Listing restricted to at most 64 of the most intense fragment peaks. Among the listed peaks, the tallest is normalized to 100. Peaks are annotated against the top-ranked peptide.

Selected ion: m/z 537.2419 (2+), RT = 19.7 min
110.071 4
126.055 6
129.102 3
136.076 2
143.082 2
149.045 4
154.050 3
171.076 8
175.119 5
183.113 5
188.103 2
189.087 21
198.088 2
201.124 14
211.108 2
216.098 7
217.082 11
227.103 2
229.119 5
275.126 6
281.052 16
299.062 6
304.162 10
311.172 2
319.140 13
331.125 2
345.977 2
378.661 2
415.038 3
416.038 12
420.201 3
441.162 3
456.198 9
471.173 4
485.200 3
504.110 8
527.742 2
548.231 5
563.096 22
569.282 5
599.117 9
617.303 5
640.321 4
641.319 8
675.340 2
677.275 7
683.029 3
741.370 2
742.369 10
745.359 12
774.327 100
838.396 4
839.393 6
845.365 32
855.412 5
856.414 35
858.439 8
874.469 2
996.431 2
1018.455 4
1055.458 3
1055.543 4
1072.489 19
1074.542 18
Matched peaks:
y1 175.119
y2 304.162
y4 548.231
y5 677.275
y6 774.327
y7 845.365
b2 229.119
y6-H2O^2+ 378.661
b2-H2O 211.108
a2 201.124
int. PEED 471.173
Rank 1: EVAPEEDER
ID confidence: almost certain, 99%
Mods: none
Precursor error: +1.8 ppm
Share of listed intensity explained: 34%
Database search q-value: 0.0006
Species: Homo sapiens
Probably co-isolated: SENTAIHHY, 2+, precursor 536.25. Ions: b2 217.082, y2 319.140, b3 331.125, y3 456.198, y4 569.282, y5 640.321, y6 741.370, y7 855.412

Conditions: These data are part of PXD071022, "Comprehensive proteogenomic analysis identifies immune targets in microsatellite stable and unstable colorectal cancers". Sample species: Homo sapiens. Experimental condition: material: primary tumor tissue (colon); clinical group: colorectal adenocarcinoma; extract: HLA class I peptides (W6/32 immunoprecipitation). Peptides analyzed as is, no protease digest. Spectra from Orbitrap Ascend.